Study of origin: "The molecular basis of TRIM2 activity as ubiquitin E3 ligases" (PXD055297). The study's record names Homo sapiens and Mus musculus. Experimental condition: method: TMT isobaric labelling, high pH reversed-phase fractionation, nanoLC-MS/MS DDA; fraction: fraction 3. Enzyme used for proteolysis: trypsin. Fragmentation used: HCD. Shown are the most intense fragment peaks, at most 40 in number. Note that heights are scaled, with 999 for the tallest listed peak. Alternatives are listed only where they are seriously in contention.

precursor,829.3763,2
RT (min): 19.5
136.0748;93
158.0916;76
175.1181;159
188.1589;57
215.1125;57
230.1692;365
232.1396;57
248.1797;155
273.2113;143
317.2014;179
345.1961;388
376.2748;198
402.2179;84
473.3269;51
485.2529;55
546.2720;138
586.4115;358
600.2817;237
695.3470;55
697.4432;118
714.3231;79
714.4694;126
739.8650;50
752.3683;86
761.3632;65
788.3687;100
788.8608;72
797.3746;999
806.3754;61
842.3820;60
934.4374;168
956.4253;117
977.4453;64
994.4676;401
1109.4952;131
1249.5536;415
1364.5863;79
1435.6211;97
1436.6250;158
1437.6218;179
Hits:
1) [TMT6plex]-DGM[Oxidation]DNQGGYGSVGR 0.99
Mods: a TMT 6/10/11-plex tag on the N-terminus and oxidation on M3 | Elemental formula: C63[13C]4H105N20[15N]O26S | Precursor error: +0.9 ppm | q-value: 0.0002 | Measured neutral mass: 1656.738 Da
Identified fragments:
parent-CH4SO^2 797.3746
y13-CH4SO 1249.5536
y10 994.4676
b1 345.1961
cleaved tag 230.1692
b4-CH4SO 600.2817
a1 317.2014
y1 175.1181
y11 1109.4952
b8-CH4SO 956.4253
immonium Y 136.0748
y8 752.3683
b2 402.2179
b5-CH4SO 714.3231
y1-NH3 158.0916
y10-NH3 977.4453
b6-CH4SO 842.3820
y2 232.1396
y2-NH3 215.1125
y7 695.3470
b3-CH4SO 485.2529